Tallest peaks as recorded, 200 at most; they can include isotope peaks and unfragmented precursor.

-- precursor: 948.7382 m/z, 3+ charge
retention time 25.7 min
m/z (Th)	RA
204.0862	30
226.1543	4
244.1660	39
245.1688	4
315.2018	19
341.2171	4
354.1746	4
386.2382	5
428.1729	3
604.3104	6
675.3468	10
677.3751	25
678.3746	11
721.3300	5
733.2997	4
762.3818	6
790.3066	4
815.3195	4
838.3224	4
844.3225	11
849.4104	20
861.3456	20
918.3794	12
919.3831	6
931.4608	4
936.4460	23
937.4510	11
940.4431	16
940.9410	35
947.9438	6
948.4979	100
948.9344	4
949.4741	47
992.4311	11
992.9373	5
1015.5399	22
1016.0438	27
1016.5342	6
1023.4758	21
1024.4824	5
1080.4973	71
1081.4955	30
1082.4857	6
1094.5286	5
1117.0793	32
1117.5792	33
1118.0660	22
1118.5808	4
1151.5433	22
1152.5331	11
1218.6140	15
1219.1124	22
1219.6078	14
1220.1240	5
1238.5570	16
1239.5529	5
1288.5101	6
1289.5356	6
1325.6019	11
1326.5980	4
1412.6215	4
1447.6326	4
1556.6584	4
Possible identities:
* VAGGSC[+57.0215]SNGAGPSGEGSSSSAGSSSSASMAAPK: almost certain
Chemical formula: C108H178N36O50S2 | Share of listed intensity explained: 45% | Bond coverage: 19 of 32 | Order taken from the database: V1-N8, P12-E15, G16-S17, S28-M29, P32-K33
Explained peaks: y2 (244.1660) | y3 (315.2018) | y4 (386.2382) | y6 (604.3104) | y7 (675.3468) | y8 (762.3818) | y9 (849.4104) | y10 (936.4460) | y11 (1023.4758) | y12 (1080.4973) | y13 (1151.5433) | y14 (1238.5570) | y15 (1325.6019) | y16 (1412.6215) | y18 (1556.6584) | y23²⁺ (992.4311) | b8 (733.2997) | b9 (790.3066) | b10 (861.3456) | b11 (918.3794) | b15 (1288.5101) | y2-H2O (226.1543) | b5-H2O (354.1746) | b10-NH3 (844.3225) | internal PSGEG (428.1729) | y2 13C (245.1688) | b11 13C (919.3831) | y10 13C (937.4510) | y23²⁺ 13C (992.9373) | y11 13C (1024.4824) | y12 13C (1081.4955) | y14 13C (1239.5529) | y15 13C (1326.5980)

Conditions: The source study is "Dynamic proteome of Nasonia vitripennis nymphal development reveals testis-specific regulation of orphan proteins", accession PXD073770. The specimen is from Nasonia vitripennis. The digestion used trypsin. Which instrument? Q Exactive HF.